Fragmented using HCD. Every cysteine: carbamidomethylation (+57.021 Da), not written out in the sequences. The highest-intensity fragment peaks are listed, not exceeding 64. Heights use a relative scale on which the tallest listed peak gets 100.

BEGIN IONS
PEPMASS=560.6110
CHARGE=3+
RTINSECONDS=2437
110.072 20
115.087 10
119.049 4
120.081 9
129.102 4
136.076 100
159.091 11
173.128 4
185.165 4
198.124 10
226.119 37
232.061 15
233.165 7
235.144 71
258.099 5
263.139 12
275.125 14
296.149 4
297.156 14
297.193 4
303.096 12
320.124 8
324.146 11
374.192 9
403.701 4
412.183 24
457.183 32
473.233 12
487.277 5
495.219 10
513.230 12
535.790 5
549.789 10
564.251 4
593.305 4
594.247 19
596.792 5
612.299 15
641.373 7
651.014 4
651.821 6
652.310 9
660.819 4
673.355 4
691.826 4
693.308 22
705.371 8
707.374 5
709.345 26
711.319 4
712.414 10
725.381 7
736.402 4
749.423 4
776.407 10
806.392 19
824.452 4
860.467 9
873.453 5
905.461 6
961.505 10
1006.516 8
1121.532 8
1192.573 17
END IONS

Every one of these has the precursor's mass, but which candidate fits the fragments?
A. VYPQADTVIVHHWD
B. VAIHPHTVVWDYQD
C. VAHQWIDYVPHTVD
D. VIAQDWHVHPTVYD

Answer: A, VYPQADTVIVHHWD. b and y ions matched to peaks: 14 for A, 0 for B, 0 for C and 0 for D.

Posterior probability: 0.99
Peak labels:
110.072	immonium H
136.076	immonium Y
159.091	immonium W
198.124	internal PQ-CO
226.119	internal PQ
235.144	a2
263.139	b2
275.125	internal HH
296.149	internal HW-CO
297.156	internal PQA
320.124	y2
324.146	internal HW
374.192	internal VHH
403.701	y6²⁺
412.183	internal PQAD
457.183	y3
473.233	y12³⁺
487.277	internal IVHH
513.230	internal PQADT
594.247	y4
596.792	y10²⁺
612.299	internal PQADTV
652.310	y11-NH3²⁺
660.819	y11²⁺
693.308	y5
709.345	y12²⁺
806.392	y6
905.461	y7
1006.516	y8
1121.532	y9
1192.573	y10